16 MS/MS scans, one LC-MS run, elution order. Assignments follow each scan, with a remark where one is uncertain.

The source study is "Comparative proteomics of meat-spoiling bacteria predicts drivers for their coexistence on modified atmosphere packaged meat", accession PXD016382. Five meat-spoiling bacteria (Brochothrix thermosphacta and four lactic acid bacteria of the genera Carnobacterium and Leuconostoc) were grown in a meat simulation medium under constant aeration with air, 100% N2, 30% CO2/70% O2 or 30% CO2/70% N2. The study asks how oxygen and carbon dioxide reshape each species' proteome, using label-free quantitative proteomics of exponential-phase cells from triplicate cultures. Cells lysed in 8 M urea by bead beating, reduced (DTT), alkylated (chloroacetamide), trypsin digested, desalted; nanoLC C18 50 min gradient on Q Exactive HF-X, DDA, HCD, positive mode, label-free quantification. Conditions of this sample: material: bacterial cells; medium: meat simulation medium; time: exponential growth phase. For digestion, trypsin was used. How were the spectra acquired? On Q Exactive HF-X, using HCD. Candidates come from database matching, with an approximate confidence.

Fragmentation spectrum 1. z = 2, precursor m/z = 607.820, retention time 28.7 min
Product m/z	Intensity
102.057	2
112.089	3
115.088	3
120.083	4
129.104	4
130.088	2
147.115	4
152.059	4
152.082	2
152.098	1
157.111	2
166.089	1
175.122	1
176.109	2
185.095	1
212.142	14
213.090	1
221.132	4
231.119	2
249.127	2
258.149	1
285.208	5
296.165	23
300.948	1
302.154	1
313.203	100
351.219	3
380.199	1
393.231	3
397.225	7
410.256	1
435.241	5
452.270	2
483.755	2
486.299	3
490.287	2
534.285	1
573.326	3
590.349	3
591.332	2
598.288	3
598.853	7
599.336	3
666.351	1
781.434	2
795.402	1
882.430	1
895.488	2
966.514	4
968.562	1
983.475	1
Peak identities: 102.057 imm. E, 120.083 imm. F, 129.104 y1-18, 130.088 y1-17, 147.115 y1, 221.132 a2, 231.119 b2-18, 249.127 b2, 258.149 y2-18, 302.154 b3-18, 486.299 y4, 534.285 y10^2, 781.434 y7, 966.514 y9
Peptide: FTANGTHPLEK
Probability: 90%
Bond coverage: 5 of 10; Observed mass: 1213.625 Da

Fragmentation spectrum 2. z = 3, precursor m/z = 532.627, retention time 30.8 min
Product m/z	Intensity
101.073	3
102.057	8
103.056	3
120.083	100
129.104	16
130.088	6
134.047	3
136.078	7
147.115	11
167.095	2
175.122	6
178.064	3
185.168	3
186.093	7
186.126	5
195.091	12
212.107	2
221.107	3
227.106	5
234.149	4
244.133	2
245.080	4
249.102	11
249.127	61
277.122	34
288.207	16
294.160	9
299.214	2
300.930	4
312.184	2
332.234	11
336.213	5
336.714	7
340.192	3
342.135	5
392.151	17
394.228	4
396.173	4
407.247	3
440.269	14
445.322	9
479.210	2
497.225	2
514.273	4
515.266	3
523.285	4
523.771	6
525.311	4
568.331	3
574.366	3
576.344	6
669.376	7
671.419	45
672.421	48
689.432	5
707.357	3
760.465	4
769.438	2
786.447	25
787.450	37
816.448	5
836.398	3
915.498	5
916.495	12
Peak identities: 101.073 imm. Q, 102.057 imm. E, 129.104 y1-18, 130.088 y1-17, 147.115 y1, 167.095 a2, 195.091 b2, 234.149 y2, 294.160 b3, 336.213 y6-18^2, 407.247 b4, 576.344 y5, 671.419 y6-18, 689.432 y6, 707.357 b7, 760.465 y7, 836.398 b8
Peptide: GHVIGQDEAIDKVSK
Probability: 99%
Bond coverage: 9 of 14; Observed mass: 1594.859 Da
Probably mixed in: FEDPEIGKK (2+, m/z 531.79): 277.122 b2, 332.234 y3, 392.151 b3, 445.322 y4, 574.366 y5, 786.447 y7, 915.498 y8

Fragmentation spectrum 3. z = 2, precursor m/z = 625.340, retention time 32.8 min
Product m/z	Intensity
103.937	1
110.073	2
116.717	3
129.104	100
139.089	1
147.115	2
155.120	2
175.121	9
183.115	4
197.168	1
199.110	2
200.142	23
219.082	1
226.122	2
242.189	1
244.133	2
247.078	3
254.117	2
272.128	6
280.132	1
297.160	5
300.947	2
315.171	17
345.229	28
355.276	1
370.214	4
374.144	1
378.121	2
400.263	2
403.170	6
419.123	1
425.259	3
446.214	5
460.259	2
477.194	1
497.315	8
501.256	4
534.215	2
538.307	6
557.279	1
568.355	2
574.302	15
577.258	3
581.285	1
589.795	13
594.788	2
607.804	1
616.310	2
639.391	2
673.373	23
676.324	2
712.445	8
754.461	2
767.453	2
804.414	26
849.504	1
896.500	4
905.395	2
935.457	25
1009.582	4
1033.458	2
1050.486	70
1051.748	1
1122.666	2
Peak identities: 110.073 imm. H, 175.121 y1, 244.133 a3, 254.117 b3-18, 272.128 b3, 425.259 y7^2, 538.307 y9^2, 712.445 y6, 849.504 y7
Peptide: SSPEHPVLIDR
Probability: 90%
Bond coverage: 5 of 10; Observed mass: 1248.665 Da
Probably mixed in: KLIEQAAPPGVK (2+, m/z 625.89): 147.115 y1, 242.189 b2, 355.276 b3, 400.263 y4, 497.315 y5, 568.355 y6, 639.391 y7, 754.461 b7, 767.453 y8, 896.500 y9, 1009.582 y10, 1122.666 y11

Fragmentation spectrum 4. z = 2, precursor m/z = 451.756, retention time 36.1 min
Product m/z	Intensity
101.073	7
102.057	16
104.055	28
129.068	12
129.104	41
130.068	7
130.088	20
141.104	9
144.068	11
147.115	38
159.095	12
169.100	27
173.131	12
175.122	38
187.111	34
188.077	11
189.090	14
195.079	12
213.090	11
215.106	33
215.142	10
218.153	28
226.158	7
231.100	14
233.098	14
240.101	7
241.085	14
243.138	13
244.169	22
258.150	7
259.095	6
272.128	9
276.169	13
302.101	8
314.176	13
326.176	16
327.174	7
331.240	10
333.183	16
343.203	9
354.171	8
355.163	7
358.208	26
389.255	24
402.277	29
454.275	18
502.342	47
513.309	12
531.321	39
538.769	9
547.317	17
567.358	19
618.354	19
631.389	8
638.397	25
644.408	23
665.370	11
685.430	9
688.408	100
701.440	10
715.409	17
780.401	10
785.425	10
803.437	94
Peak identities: 102.057 imm. E, 175.122 y1, 187.111 a2, 215.106 b2, 272.128 b3, 276.169 y2, 302.101 int. DGE, 389.255 y3, 502.342 y4, 631.389 y5, 688.408 y6, 785.425 y7-18, 803.437 y7
Peptide: VDGELLTR
Probability: 99%
Bond coverage: 7 of 7; Observed mass: 901.497 Da

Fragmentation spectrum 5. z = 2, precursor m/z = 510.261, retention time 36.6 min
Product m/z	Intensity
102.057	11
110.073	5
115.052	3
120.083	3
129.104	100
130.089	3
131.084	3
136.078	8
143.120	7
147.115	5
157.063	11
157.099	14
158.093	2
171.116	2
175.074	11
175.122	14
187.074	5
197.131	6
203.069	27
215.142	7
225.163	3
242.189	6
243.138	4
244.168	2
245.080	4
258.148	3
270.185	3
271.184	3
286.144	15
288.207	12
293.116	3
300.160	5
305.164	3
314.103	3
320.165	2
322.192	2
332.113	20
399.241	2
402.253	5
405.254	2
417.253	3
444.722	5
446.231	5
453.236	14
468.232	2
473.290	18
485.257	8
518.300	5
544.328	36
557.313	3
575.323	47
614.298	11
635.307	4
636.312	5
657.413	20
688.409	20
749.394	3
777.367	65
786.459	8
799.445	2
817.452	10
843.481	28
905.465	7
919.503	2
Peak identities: 102.057 imm. E, 158.093 y1-17, 175.074 a2, 175.122 y1, 203.069 b2, 271.184 y2-17, 288.207 y2, 300.160 int. ELG, 314.103 b3-18, 332.113 b3, 399.241 y3-18, 417.253 y3, 518.300 y4, 557.313 y5-18, 575.323 y5, 688.409 y6, 799.445 y7-18, 817.452 y7
Peptide: SDELGTEIR
Probability: 50%
Other possibilities: SDELGTELR, 50%
Observed mass: 1018.507 Da

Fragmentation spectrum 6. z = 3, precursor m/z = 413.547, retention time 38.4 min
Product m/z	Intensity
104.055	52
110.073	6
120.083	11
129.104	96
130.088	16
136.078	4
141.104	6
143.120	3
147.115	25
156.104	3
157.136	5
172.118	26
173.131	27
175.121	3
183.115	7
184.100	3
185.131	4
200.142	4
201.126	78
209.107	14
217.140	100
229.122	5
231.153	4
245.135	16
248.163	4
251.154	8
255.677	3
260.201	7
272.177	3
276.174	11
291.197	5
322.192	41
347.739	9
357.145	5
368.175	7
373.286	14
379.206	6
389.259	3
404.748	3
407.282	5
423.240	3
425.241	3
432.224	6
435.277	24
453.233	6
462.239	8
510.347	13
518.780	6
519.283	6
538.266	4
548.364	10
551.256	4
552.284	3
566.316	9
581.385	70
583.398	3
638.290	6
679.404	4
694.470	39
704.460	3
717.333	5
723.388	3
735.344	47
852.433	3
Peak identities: 104.055 imm. M, 120.083 imm. F, 129.104 y1-18, 130.088 y1-17, 147.115 y1, 201.126 a2, 229.122 b2, 248.163 y2, 357.145 int. PSGD, 368.175 y7^2, 379.206 y3, 389.259 int. LFK, 432.224 y8^2, 551.256 y5, 638.290 y6, 717.333 y7-18, 735.344 y7
Peptide: DLFKPSGDMTK
Probability: 99%
Bond coverage: 8 of 10; Observed mass: 1237.619 Da
Probably mixed in: MLAHLLK (2+, m/z 413.26): 245.135 b2, 260.201 y2, 373.286 y3, 453.233 b4, 510.347 y4, 566.316 b5, 581.385 y5, 679.404 b6, 694.470 y6

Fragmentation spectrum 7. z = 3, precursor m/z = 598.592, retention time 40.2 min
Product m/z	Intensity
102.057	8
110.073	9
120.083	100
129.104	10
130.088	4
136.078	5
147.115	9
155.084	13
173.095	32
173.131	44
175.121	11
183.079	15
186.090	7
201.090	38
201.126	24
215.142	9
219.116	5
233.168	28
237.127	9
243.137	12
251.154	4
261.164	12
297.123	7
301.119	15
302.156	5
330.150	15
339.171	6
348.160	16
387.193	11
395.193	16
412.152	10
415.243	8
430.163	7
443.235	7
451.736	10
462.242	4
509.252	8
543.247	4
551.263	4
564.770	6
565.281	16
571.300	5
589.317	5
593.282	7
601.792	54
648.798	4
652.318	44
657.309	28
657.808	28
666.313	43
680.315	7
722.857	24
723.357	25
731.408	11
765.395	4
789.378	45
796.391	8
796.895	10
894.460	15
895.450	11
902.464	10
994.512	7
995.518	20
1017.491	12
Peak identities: 120.083 imm. F, 130.088 y1-17, 136.078 imm. Y, 147.115 y1, 462.242 y3, 680.315 y5
Peptide: NTDKYFDDDAM(+15.99)WEK
Probability: 60%
Observed mass: 1792.754 Da

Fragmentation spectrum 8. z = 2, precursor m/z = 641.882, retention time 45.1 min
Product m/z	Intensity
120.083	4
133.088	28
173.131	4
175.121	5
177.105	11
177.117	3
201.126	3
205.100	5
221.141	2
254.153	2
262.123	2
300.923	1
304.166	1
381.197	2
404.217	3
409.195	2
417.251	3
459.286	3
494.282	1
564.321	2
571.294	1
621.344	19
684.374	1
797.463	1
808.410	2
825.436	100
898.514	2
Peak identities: 173.131 a2, 201.126 b2, 254.153 b3-18, 571.294 y5, 684.374 y6, 797.463 y7, 898.514 y8
Peptide: LSALTLIHGETK
Probability: 90%
Bond coverage: 5 of 11; Observed mass: 1281.749 Da

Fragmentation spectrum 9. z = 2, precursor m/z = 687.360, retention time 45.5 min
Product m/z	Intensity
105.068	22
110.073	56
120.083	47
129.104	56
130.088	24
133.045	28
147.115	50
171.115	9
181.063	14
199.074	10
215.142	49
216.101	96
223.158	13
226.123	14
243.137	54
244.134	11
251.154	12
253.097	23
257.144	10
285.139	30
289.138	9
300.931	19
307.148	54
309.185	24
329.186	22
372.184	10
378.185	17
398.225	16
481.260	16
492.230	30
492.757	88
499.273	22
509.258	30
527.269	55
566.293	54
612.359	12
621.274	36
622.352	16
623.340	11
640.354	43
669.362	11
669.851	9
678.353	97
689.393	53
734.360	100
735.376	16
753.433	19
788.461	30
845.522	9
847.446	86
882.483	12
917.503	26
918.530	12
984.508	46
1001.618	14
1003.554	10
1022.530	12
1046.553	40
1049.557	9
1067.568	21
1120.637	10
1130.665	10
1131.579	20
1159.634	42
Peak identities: 110.073 imm. H, 120.083 imm. F, 129.104 y1-18, 130.088 y1-17, 133.045 imm. C(cam), 147.115 y1, 215.142 a2, 223.158 int. HI-28, 243.137 b2, 251.154 int. HI, 257.144 int. FH-28, 285.139 int. FH, 289.138 y2-18, 307.148 y2, 378.185 y3, 398.225 int. LFH, 492.230 y4, 492.757 y8^2, 499.273 a4, 509.258 b4-18, 527.269 b4, 566.293 y9^2, 612.359 a5, 621.274 y5, 640.354 b5, 678.353 precursor-18^2, 734.360 y6, 753.433 b6, 847.446 y7, 882.483 b7, 984.508 y8, 1049.557 b9-18, 1067.568 b9, 1131.579 y9
Peptide: ELFHIIENAC(+57.02)K
Probability: 99%
Bond coverage: 9 of 10; Observed mass: 1372.705 Da

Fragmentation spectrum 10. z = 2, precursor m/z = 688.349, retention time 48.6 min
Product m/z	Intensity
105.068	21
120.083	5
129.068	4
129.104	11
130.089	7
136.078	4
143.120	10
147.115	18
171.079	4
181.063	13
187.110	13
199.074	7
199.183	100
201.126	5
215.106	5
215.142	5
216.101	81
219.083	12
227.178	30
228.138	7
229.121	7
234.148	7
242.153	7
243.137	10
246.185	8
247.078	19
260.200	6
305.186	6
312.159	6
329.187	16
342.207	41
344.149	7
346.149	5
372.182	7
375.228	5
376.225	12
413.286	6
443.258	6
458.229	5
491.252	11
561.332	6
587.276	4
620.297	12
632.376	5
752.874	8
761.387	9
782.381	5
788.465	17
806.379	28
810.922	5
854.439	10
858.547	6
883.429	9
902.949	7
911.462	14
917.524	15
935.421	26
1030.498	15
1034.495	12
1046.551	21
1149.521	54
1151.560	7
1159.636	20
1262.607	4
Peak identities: 129.104 y1-18, 130.089 y1-17, 147.115 y1, 187.110 int. DV-28, 199.183 a2, 201.126 int. ID-28, 215.106 int. DV, 227.178 b2, 229.121 int. ID, 234.148 y2, 305.186 y3, 342.207 b3, 344.149 int. DVE, 376.225 y4, 491.252 y5, 620.297 y6, 806.379 y7, 935.421 y8, 1034.495 y9, 1149.521 y10, 1262.607 y11
Peptide: LIDVEWEDAASK
Probability: 99%
Bond coverage: 11 of 11; Observed mass: 1374.683 Da
Probably mixed in: DMVFTEEYSVR (2+, m/z 688.32): 247.078 b2, 346.149 b3, 782.381 y6, 883.429 y7, 1030.498 y8

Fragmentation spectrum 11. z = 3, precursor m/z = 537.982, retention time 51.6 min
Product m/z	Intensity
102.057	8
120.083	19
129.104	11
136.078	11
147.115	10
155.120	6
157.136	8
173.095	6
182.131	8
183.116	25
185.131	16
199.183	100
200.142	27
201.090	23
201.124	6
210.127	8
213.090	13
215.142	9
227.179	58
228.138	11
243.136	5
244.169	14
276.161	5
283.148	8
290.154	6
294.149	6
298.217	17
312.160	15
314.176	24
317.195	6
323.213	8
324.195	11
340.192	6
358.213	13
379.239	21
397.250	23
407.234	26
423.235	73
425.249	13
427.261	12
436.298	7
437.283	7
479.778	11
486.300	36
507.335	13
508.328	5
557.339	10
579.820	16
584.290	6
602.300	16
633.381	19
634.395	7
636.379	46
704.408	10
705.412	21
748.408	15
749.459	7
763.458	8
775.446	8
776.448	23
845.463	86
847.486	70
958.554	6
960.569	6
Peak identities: 102.057 imm. E, 120.083 imm. F, 129.104 y1-18, 147.115 y1, 157.136 int. LA-28, 173.095 int. AE-28, 185.131 int. LA, 200.142 a2, 201.090 int. AE, 210.127 b2-18, 213.090 int. PD, 215.142 int. EI-28, 228.138 b2, 243.136 int. EI, 244.169 y2, 314.176 int. LAE, 317.195 y5^2, 323.213 b3-18, 324.195 b3-17, 340.192 int. EIP, 358.213 y3, 423.235 y7^2, 427.261 int. LLAE, 436.298 b4-18, 437.283 b4-17, 479.778 y8^2, 507.335 b5-18, 579.820 y10^2, 602.300 int. PDFKN, 633.381 y5, 636.379 b6-18, 748.408 y6, 749.459 b7-18, 845.463 y7, 958.554 y8
Peptide: QVLLAEIPDFKNPK
Probability: 99%
Bond coverage: 9 of 13; Observed mass: 1610.924 Da
Probably mixed in: LLAAFAPIEK (2+, m/z 536.83): 227.179 b2, 276.161 y2, 298.217 b3, 486.300 y4, 557.339 y5, 704.408 y6, 775.446 y7

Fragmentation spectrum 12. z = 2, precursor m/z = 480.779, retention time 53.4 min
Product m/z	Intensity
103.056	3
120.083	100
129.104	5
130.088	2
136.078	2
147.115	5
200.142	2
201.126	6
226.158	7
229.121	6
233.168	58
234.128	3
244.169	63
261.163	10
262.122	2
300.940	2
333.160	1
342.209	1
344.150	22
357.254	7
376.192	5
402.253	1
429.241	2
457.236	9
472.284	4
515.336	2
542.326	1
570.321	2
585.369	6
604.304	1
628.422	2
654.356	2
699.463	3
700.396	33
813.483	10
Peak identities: 120.083 imm. F, 129.104 y1-18, 130.088 y1-17, 147.115 y1, 201.126 int. LD-28, 226.158 y2-18, 229.121 int. LD, 233.168 a2, 244.169 y2, 261.163 b2, 342.209 int. LDI, 344.150 int. DID, 357.254 y3, 376.192 b3, 457.236 int. LDID, 472.284 y4, 585.369 y5, 604.304 b5, 700.396 y6, 813.483 y7
Peptide: FLDIDIPK
Probability: 99%
Bond coverage: 7 of 7; Observed mass: 959.543 Da
Probably mixed in: NFAIIGLGR (2+, m/z 480.79): 262.122 b2, 333.160 b3, 402.253 y4, 515.336 y5, 628.422 y6, 699.463 y7

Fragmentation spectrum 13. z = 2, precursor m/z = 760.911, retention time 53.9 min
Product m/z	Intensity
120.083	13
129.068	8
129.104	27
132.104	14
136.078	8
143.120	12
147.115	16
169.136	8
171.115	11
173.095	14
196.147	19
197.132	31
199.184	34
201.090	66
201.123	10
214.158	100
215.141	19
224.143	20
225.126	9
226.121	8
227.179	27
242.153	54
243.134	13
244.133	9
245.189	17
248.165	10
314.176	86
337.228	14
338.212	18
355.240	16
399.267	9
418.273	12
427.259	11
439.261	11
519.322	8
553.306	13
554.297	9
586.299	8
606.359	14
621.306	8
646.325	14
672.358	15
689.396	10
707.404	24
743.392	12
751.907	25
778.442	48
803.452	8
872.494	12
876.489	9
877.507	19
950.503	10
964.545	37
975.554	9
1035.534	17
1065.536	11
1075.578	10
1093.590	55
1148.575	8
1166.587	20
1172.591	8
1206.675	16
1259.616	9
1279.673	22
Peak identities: 120.083 imm. F, 132.104 y1, 214.158 a2, 224.143 b2-18, 225.126 b2-17, 227.179 y2-18, 242.153 b2, 245.189 y2, 337.228 b3-18, 338.212 b3-17, 355.240 b3, 439.261 b4-17, 553.306 b5-18, 586.299 b10-18^2, 689.396 y6, 751.907 precursor-18^2, 950.503 y8, 1065.536 y9, 1148.575 y10-18, 1166.587 y10, 1259.616 b11-17, 1279.673 y11
Peptide: QILTDFNKNDSLI
Probability: 99%
Bond coverage: 7 of 12; Observed mass: 1519.807 Da
Probably mixed in: AELIESVATSTGLTK (2+, m/z 760.43): 147.115 y1, 201.090 b2, 248.165 y2, 314.176 b3, 418.273 y4, 427.259 b4, 519.322 y5, 606.359 y6, 707.404 y7, 778.442 y8, 877.507 y9, 964.545 y10, 1093.590 y11, 1206.675 y12

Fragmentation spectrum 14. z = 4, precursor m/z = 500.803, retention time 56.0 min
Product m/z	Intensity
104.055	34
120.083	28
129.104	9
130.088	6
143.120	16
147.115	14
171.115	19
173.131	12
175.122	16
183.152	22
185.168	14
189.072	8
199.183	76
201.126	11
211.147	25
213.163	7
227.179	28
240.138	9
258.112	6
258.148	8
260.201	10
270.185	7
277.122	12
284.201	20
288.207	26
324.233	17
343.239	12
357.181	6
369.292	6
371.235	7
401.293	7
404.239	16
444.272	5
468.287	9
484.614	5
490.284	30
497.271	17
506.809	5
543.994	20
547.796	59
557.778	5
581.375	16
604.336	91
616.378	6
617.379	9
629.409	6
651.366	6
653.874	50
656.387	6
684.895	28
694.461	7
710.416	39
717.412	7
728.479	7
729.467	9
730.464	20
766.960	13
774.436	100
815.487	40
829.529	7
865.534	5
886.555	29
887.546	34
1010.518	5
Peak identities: 173.131 a2, 175.122 y1, 201.126 b2, 240.138 b3-18, 258.148 b3, 288.207 y2, 324.233 int. IPL, 343.239 a4, 371.235 b4, 404.239 y6^2, 468.287 b5, 497.271 y8^2, 543.994 y14^3, 547.796 y9^2, 581.375 b6, 604.336 y10^2, 651.366 y5, 653.874 y11^2, 694.461 b7, 710.416 y12^2, 766.960 y13^2, 815.487 y14^2
Peptide: LSGIPLLVLTADRPHELR
Probability: 99%
Bond coverage: 13 of 17; Observed mass: 1999.183 Da
Probably mixed in: LLGLNPFAR (2+, m/z 500.81): 227.179 b2, 284.201 b3, 490.284 y4, 717.412 y6, 774.436 y7

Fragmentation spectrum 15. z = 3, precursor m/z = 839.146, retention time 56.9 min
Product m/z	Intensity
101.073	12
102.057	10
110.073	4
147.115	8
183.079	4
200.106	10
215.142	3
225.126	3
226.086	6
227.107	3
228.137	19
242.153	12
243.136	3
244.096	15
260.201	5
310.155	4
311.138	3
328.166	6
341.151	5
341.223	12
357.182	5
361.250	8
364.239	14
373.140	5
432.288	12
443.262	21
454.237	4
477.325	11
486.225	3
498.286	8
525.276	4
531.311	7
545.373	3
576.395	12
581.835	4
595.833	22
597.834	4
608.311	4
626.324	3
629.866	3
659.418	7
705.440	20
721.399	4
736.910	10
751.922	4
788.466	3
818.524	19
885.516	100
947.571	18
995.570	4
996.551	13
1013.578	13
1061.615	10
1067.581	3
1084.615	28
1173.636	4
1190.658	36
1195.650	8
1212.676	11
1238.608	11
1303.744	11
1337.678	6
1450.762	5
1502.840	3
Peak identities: 101.073 imm. Q, 102.057 imm. E, 110.073 imm. H, 147.115 y1, 200.106 int. QA, 215.142 int. TL, 225.126 int. EI-18, 226.086 int. EN-18, 227.107 int. PE, 242.153 int. LQ, 243.136 int. EI, 244.096 int. EN, 260.201 y2, 328.166 int. QAQ, 341.151 int. PEN, 357.182 int. IEN, 361.250 y3, 364.239 b3, 373.140 int. ENE, 432.288 y4, 443.262 y8^2, 454.237 int. PENI, 477.325 b4, 486.225 int. EIEN, 498.286 y9-18^2, 525.276 int. PENIA, 531.311 b9^2, 545.373 y5, 576.395 b5, 595.833 b10^2, 597.834 y11-18^2, 626.324 int. PENIAT, 659.418 y6, 705.440 b6, 751.922 b13^2, 788.466 y7, 818.524 b7, 885.516 y8, 947.571 b8, 995.570 y9-18, 996.551 y9-17, 1013.578 y9, 1061.615 b9, 1067.581 y10-17, 1084.615 y10, 1173.636 b10-17, 1190.658 b10, 1195.650 y11-17, 1212.676 y11, 1303.744 b11, 1502.840 b13
Peptide: LLHIVEIENELQAQPENIATLK
Probability: 99%
Bond coverage: 19 of 21; Observed mass: 2514.416 Da
Probably mixed in: VQLVGDDLFVTNTEK (2+, m/z 839.45): 228.137 b2, 341.223 b3, 1238.608 y11, 1337.678 y12, 1450.762 y13

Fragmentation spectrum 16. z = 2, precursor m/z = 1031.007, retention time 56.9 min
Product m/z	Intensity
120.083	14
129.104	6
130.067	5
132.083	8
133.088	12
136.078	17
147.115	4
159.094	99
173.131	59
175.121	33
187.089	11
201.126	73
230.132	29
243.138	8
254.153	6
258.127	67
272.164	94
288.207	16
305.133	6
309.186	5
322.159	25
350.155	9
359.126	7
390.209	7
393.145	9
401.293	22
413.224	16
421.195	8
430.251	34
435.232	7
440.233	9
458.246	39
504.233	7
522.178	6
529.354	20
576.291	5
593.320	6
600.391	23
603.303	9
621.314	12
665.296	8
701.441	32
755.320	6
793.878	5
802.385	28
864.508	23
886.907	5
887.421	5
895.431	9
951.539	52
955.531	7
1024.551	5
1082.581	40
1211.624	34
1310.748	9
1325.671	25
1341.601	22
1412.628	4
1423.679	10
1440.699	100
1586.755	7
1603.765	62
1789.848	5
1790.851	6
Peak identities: 136.078 imm. Y, 159.094 imm. W, 173.131 a2, 175.121 y1, 201.126 b2, 230.132 int. AW-28, 254.153 b3-18, 258.127 int. AW, 272.164 b3, 288.207 y2, 322.159 int. WY-28, 350.155 int. WY, 359.126 int. DNE, 393.145 int. YDN, 401.293 y3, 421.195 int. AWY, 430.251 a4, 440.233 b4-18, 458.246 b4, 529.354 y4, 593.320 a5, 600.391 y5, 603.303 b5-18, 621.314 b5, 701.441 y6, 793.878 y13-17^2, 802.385 y13^2, 864.508 y7, 886.907 y14-17^2, 895.431 y14^2, 951.539 y8, 1082.581 y9, 1211.624 y10, 1325.671 y11, 1423.679 y12-17, 1440.699 y12, 1603.765 y13, 1789.848 y14, 1790.851 y14 isotope
Peptide: TVAWYDNEMSYTAQLIR
Probability: 99%
Bond coverage: 15 of 16; Observed mass: 2059.999 Da